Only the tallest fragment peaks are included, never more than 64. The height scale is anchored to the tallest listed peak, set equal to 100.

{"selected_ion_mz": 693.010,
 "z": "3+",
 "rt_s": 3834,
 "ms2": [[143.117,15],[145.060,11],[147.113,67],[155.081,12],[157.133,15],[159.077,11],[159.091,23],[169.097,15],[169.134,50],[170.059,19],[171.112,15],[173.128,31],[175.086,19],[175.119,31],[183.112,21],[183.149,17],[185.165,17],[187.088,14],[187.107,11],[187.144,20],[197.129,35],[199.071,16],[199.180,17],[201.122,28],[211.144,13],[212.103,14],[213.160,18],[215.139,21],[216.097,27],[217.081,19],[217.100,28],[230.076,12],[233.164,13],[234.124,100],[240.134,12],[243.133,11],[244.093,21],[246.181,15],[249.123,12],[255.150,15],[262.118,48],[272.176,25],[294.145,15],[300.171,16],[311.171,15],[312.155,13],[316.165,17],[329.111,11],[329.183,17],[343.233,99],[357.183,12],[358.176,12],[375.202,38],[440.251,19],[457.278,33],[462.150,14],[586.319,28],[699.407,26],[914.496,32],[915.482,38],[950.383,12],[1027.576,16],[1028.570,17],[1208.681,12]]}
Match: NFLSGSDDNVISQ(deam)IENPVK (toss-up, 55%) or NFLSGSDDNVISQIENPVK with an M+1 precursor (long shot, 35%) or NFLSGSDDN(deam)VISQIENPVK (long shot, 5%)
Ions assigned for the leading candidate: y1 (147.113), a2 (234.124), y2 (246.181), b2 (262.118), int NPV (311.171), y3 (343.233), b3-17 (358.176), b3 (375.202), y4-17 (440.251), y4 (457.278), y5 (586.319), y6 (699.407), y8 (915.482), b9 (950.383), y9 (1028.570)

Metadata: Protease for the digest: trypsin. The spectra were recorded with HCD fragmentation.